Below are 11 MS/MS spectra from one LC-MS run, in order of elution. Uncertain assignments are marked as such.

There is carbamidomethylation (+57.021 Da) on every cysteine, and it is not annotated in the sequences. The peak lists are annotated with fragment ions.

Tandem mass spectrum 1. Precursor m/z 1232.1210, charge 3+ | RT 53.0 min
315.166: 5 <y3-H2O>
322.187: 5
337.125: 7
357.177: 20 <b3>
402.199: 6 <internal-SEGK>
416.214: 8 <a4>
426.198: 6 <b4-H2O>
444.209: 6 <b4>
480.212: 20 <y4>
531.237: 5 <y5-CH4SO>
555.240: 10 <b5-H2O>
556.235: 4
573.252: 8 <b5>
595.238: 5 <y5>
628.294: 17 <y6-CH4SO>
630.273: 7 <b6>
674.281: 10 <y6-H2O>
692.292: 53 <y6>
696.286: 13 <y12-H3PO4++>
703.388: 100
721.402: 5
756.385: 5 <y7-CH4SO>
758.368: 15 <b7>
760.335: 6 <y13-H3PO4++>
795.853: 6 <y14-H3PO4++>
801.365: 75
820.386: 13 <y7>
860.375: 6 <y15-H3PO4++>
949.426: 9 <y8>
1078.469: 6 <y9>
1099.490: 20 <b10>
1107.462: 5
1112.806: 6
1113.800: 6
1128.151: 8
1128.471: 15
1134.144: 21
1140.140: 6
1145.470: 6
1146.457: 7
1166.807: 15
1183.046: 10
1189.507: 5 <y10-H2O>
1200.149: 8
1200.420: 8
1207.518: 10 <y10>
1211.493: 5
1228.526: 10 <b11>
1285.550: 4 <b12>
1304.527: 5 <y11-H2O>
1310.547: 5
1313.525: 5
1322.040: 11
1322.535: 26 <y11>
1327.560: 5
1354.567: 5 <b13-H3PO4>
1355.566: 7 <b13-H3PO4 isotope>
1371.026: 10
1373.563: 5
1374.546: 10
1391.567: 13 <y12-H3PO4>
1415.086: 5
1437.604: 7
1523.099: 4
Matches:
* NLESEGKPEDEGS[Phospho]T[Phospho]EDEAKS[Phospho]DEEEKPDM[Oxidation]EGK (95%)

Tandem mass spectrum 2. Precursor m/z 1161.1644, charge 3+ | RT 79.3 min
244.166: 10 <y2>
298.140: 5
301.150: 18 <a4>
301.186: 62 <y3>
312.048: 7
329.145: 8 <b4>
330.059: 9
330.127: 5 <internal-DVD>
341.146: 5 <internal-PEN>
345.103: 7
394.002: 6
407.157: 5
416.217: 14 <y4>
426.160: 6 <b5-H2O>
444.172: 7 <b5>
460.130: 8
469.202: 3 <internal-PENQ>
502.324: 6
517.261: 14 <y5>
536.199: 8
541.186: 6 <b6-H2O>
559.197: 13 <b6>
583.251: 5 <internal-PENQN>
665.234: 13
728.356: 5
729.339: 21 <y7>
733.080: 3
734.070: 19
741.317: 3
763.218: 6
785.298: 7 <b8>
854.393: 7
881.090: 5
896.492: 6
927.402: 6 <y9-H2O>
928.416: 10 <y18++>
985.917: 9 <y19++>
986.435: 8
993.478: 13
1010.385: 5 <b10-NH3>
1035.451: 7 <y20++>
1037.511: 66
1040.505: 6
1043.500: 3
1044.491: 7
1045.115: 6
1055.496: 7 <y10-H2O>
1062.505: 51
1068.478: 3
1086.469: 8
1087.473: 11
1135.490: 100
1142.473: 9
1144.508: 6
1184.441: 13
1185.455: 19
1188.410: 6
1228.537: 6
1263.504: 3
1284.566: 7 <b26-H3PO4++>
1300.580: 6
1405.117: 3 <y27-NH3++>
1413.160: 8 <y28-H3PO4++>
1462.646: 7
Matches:
* GGDVDDPENQNSALVDTDAS[Phospho]GGLTKESPDTN[Deamidated]GPK (90%)

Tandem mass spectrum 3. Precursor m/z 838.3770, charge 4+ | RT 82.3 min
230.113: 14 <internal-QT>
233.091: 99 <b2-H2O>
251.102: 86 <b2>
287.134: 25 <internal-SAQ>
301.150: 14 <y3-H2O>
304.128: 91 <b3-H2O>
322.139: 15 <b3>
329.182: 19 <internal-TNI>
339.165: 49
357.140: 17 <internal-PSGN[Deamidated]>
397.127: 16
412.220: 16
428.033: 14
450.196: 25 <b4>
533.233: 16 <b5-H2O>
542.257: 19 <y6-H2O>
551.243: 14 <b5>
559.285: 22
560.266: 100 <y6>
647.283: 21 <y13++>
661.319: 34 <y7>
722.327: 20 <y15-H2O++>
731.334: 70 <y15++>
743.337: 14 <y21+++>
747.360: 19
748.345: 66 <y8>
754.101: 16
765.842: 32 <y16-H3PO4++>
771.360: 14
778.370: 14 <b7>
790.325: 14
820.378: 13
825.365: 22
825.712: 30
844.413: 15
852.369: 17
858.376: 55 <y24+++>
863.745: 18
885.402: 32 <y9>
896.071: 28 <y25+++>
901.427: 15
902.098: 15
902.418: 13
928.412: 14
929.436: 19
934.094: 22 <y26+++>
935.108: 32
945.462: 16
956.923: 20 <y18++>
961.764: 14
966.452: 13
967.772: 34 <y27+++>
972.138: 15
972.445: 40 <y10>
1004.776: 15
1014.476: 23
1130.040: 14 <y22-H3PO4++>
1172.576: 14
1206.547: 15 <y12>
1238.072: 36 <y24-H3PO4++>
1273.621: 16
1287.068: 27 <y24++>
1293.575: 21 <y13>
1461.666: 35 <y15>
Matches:
* YSAQTNITDESLDRKS[Phospho]PASSFSHSTPSGN[Deamidated]GK (90%)

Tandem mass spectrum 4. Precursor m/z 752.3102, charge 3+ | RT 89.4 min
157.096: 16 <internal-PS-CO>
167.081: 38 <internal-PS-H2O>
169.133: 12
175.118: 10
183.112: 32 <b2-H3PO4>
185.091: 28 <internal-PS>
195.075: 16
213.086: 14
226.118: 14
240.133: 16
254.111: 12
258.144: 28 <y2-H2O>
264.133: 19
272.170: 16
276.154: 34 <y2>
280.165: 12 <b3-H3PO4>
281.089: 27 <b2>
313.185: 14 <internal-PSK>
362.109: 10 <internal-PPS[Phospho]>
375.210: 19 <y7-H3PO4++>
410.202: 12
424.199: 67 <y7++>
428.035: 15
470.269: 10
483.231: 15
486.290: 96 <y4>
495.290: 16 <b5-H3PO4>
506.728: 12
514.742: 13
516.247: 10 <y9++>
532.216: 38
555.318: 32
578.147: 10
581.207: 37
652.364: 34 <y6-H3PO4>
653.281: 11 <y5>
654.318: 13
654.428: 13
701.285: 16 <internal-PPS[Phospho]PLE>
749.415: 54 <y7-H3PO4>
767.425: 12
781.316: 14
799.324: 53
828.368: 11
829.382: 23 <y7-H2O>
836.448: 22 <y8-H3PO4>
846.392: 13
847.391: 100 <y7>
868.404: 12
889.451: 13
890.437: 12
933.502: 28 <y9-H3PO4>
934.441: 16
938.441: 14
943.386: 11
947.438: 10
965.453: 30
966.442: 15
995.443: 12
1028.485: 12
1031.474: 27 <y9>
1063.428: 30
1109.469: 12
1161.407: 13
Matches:
* LS[Phospho]PSKS[Phospho]PSLS[Phospho]PSPPS[Phospho]PLEK (50%)
* LS[Phospho]PSKSPS[Phospho]LS[Phospho]PSPPS[Phospho]PLEK (20%)
* LS[Phospho]PSKS[Phospho]PS[Phospho]LSPSPPS[Phospho]PLEK (20%)
The doubt is over which residue is modified.

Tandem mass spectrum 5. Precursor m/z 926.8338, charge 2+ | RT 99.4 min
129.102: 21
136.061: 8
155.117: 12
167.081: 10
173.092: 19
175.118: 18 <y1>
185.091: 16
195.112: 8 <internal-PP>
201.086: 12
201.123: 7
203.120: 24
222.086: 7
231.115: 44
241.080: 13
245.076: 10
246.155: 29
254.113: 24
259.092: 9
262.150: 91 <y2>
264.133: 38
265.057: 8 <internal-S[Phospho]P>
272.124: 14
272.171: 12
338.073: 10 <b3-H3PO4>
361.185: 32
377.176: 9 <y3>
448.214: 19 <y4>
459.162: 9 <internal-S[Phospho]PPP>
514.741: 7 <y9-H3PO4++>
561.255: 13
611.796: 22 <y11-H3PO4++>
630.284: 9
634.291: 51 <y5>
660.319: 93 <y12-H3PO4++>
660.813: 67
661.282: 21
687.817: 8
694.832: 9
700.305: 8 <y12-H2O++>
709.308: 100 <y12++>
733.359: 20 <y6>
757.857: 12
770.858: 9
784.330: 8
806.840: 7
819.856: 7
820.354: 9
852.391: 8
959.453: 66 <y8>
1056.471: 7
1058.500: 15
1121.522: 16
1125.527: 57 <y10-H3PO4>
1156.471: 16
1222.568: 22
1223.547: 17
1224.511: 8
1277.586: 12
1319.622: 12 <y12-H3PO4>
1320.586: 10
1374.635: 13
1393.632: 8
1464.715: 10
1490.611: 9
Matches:
* S[Phospho]TS[Phospho]PPPS[Phospho]PEVWADSR (70%)
* ST[Phospho]S[Phospho]PPPS[Phospho]PEVWADSR (20%)
* S[Phospho]T[Phospho]SPPPS[Phospho]PEVWADSR (10%)
The doubt is over which residue is modified.

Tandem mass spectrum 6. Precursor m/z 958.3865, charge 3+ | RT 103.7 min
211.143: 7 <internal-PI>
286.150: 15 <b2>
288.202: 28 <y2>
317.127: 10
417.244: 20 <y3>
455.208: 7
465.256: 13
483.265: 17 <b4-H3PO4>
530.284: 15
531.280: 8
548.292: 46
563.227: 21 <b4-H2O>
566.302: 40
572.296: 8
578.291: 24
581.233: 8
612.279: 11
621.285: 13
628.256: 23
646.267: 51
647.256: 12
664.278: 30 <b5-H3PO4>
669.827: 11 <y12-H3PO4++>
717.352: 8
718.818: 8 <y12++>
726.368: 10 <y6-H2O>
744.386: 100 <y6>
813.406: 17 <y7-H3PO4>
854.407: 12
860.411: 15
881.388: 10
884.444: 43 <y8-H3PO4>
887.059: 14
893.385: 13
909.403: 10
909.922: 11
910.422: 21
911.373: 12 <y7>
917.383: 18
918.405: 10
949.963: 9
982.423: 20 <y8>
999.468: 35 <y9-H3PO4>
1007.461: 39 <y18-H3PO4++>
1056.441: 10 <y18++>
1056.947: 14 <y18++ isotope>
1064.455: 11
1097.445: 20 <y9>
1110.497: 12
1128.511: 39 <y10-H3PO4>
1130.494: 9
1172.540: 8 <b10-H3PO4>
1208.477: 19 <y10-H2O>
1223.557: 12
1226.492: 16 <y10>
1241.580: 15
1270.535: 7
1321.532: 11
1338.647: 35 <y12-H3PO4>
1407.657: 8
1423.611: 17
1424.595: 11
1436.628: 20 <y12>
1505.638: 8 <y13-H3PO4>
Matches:
* ERS[Phospho]KT[Phospho]PPSNLS[Phospho]PIEDAS[Phospho]PTEELR (85%)

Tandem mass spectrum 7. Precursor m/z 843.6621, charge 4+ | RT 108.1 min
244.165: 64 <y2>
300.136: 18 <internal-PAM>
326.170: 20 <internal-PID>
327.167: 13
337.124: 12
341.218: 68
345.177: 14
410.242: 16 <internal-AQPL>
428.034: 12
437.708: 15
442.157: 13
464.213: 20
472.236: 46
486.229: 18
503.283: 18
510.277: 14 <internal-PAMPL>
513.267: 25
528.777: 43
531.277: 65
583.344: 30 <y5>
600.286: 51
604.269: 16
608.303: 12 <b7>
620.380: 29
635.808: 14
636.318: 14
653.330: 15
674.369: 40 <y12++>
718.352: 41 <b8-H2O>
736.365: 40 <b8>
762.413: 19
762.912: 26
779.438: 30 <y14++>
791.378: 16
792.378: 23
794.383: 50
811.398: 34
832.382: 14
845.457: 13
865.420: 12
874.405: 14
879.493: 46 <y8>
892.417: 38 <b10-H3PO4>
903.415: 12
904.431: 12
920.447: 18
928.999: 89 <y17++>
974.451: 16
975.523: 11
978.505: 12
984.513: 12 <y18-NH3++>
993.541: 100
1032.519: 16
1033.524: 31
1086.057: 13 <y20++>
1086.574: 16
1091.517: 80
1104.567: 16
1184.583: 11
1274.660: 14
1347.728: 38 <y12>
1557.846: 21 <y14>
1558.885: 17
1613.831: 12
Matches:
* TPGPPSAQSS[Phospho]PIDAQPAMPLPQKDPAQPLEPK picked at isotope +1 (80%)
* TPGPPSAQS[Phospho]SPIDAQPAMPLPQKDPAQPLEPK picked at isotope +1 (5%)
The doubt is over which residue is modified.

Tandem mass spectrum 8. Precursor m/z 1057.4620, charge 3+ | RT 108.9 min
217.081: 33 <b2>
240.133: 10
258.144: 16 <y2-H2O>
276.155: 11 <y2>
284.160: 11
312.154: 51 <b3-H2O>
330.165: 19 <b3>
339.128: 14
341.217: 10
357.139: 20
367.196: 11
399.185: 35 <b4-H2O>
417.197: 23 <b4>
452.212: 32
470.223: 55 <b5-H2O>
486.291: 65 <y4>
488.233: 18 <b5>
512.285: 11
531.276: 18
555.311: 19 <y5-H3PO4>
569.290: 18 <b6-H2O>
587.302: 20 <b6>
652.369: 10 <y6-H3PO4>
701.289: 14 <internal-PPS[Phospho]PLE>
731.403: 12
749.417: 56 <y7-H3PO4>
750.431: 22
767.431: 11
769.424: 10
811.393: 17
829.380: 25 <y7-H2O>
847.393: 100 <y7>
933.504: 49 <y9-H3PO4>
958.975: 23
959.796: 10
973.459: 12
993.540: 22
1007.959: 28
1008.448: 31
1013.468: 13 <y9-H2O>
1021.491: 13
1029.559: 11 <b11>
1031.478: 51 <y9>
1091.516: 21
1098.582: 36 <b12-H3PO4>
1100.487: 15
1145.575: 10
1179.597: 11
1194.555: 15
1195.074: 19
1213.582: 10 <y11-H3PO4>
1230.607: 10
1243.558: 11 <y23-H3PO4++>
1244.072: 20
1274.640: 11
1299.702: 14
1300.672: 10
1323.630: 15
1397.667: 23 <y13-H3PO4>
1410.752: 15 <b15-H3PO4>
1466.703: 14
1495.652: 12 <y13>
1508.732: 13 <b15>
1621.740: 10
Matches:
* DTISAVSGGKLS[Phospho]PSKS[Phospho]PSLS[Phospho]PSPPS[Phospho]PLEK (65%)
* DTISAVSGGKLSPS[Phospho]KS[Phospho]PSLS[Phospho]PSPPS[Phospho]PLEK (10%)
* DTISAVSGGKLS[Phospho]PS[Phospho]KSPSLS[Phospho]PSPPS[Phospho]PLEK (10%)
The doubt is over which residue is modified.

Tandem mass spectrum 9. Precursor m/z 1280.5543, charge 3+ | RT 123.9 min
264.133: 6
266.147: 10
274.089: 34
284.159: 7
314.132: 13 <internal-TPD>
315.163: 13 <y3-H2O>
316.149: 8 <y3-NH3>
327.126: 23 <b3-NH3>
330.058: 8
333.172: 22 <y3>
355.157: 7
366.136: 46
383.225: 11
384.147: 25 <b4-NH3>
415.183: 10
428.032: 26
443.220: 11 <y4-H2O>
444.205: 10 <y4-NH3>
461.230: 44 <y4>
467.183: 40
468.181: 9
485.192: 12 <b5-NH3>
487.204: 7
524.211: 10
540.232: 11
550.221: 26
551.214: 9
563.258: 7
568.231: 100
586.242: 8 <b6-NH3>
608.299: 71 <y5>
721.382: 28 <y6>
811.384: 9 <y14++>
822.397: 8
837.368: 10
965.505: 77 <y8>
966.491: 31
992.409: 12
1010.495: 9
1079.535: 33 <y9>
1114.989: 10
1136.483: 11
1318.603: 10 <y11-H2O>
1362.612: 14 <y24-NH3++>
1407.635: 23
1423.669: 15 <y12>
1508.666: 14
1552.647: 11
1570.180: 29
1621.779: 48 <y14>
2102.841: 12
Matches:
* QSQGTTPDTT[Phospho]PART[Phospho]PTEEGTPTSEQNPFLFQEGK picked at isotope +2 (20%)
* QSQGTTPDTT[Phospho]PARTPTEEGT[Phospho]PTSEQNPFLFQEGK picked at isotope +2 (5%)
* QSQGTTPDT[Phospho]T[Phospho]PARTPTEEGTPTSEQNPFLFQEGK picked at isotope +2 (5%)
The doubt is over which residue is modified.

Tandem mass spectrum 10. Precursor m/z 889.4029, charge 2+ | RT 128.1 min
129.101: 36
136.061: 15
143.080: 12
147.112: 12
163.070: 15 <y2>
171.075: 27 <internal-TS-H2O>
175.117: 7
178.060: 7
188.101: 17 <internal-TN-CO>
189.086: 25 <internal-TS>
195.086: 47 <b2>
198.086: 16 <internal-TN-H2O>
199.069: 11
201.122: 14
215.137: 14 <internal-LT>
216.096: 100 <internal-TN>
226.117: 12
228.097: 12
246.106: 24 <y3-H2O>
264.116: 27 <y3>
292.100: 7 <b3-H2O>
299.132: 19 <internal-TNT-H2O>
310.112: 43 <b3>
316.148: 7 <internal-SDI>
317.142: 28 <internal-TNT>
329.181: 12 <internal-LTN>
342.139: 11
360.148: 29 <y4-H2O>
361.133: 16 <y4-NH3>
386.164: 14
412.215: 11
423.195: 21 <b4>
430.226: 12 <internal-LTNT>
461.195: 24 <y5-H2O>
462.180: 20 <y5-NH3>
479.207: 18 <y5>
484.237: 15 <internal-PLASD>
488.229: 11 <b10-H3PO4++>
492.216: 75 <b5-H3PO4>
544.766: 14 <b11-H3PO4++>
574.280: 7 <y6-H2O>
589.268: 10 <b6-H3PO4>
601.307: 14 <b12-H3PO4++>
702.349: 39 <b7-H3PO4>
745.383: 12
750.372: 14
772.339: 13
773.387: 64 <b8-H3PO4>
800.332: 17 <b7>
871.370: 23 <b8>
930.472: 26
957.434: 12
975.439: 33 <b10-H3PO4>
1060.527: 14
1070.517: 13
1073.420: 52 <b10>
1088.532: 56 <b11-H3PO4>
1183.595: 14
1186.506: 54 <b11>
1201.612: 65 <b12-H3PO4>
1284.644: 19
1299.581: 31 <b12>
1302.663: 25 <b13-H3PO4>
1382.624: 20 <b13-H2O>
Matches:
* GHDLS[Phospho]PLASDILTNTSG (99%)

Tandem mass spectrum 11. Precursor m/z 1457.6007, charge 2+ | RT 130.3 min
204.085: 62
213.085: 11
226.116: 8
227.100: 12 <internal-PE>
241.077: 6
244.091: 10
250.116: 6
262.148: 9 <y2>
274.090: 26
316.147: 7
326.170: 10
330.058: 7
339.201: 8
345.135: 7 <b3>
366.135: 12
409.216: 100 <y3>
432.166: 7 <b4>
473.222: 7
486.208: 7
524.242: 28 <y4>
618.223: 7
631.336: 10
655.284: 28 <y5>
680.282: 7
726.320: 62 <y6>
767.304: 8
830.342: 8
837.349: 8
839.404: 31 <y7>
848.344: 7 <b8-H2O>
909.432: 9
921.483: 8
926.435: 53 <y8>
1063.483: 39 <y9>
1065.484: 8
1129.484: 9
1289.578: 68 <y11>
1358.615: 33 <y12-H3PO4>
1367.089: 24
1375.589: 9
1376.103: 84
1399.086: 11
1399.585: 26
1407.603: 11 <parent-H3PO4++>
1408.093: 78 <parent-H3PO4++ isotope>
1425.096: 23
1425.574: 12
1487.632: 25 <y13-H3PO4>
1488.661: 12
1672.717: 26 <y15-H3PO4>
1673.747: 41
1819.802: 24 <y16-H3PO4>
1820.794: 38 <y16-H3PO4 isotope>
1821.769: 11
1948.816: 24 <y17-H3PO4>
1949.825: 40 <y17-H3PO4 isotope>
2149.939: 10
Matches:
* SEQSSM[Oxidation]SIEFGQES[Phospho]PEHSLAMDFSR picked at isotope +2 (99%)

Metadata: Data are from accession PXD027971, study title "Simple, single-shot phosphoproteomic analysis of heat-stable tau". Species listed for the study: Macaca mulatta and Rattus norvegicus. Recorded for this sample: material: dorsolateral prefrontal cortex; time: 25.3 years of age; age group: aged; extract: heat-stable fraction, TiO2 phosphopeptide enrichment. Enzyme used for proteolysis: trypsin. MS used: Q Exactive.